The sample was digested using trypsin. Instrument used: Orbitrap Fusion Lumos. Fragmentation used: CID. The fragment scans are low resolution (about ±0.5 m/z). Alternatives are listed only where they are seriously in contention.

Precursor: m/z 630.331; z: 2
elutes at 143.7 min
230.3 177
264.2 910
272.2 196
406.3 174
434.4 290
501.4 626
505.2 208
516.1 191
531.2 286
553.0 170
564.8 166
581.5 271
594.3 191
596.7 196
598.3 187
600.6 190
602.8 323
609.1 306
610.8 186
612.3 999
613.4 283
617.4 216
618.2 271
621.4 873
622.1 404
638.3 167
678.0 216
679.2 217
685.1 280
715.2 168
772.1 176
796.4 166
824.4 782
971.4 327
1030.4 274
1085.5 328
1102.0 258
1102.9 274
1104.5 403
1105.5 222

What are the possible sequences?
[TMT6plex]-GFFGWFNR (very high)

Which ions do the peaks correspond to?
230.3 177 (unknown)
264.2 910 (unknown)
272.2 196 (unknown)
406.3 174 (a2)
434.4 290 (unknown)
501.4 626 (unknown)
505.2 208 (unknown)
516.1 191 (unknown)
531.2 286 (unknown)
553.0 170 (unknown)
564.8 166 (unknown)
581.5 271 (unknown)
594.3 191 (unknown)
596.7 196 (unknown)
598.3 187 (unknown)
600.6 190 (unknown)
602.8 323 (unknown)
609.1 306 (unknown)
610.8 186 (unknown)
612.3 999 (unknown)
613.4 283 (unknown)
617.4 216 (unknown)
618.2 271 (unknown)
621.4 873 (parent-H2O++)
622.1 404 (unknown)
638.3 167 (b4)
678.0 216 (unknown)
679.2 217 (y5)
685.1 280 (unknown)
715.2 168 (unknown)
772.1 176 (unknown)
796.4 166 (a5)
824.4 782 (b5)
971.4 327 (b6)
1030.4 274 (unknown)
1085.5 328 (b7)
1102.0 258 (unknown)
1102.9 274 (unknown)
1104.5 403 (unknown)
1105.5 222 (unknown)